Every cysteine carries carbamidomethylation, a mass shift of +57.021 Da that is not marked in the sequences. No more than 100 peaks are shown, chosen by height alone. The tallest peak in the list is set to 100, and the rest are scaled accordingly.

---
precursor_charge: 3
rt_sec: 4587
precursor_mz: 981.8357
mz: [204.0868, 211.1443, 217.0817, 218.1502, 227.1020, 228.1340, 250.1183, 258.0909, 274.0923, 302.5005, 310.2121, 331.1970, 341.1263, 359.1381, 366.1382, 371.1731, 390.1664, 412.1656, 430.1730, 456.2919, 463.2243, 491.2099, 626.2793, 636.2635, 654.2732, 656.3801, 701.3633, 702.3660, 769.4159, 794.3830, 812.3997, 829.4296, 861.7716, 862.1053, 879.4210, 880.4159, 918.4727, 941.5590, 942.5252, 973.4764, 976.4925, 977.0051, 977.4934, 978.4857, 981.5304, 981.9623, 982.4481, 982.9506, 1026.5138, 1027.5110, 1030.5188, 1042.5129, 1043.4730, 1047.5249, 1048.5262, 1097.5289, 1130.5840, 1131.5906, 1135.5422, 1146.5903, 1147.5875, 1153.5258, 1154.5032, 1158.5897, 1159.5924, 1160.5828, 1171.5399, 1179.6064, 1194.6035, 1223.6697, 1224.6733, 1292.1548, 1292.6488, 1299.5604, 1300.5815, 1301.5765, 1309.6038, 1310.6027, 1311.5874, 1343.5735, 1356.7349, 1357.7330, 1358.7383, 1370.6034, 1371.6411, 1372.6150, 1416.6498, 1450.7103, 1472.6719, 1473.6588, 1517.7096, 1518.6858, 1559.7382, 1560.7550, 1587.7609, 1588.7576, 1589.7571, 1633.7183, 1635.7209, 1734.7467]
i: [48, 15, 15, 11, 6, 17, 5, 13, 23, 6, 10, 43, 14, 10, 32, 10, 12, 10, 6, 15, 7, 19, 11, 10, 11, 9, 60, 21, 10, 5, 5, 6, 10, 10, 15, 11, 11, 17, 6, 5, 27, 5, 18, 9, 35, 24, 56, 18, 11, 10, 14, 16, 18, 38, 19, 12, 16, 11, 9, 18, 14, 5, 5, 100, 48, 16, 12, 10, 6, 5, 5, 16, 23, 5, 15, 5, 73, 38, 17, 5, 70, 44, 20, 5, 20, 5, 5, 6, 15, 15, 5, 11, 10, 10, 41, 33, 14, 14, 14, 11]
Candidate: SVLRPSQ(+0.98)FGGQPCTAPLVAFQPCIPSK, 0.95
Mods: deamidation on Q7 | Calculated monoisotopic mass: 2942.4783 Da | Precursor error: +2.4 ppm | Organism: Homo sapiens | Neutral mass: 2942.485 Da
Marked peaks:
1158.5897,b11
1356.7349,y12
701.3633,y6
1159.5924,b11 M+1
1357.7330,y12 M+1
331.1970,y3
1587.7609,b15
1047.5249,y9
1588.7576,b15 M+1
976.4925,y8
702.3660,y6 M+1
1358.7383,y12 M+2
1048.5262,y9 M+1
977.4934,y8 M+1
1146.5903,y10
456.2919,b4
341.1263,internal PCT-H2O
1589.7571,b15 M+2
1030.5188,b10
1147.5875,y10 M+1
769.4159,b7
359.1381,internal PCT
371.1731,internal PCI
310.2121,internal PLV
656.3801,internal PLVAFQ
430.1730,internal PCTA
829.4296,y7
812.3997,y7-NH3
794.3830,b15^2+

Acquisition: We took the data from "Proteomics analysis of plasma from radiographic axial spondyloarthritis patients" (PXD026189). Organism: Homo sapiens. The sample: material: depleted plasma; time: baseline; treatment: none (pre-treatment); clinical group: axial spondyloarthritis, responder. The digestion used trypsin. The peptides were measured on Q Exactive HF.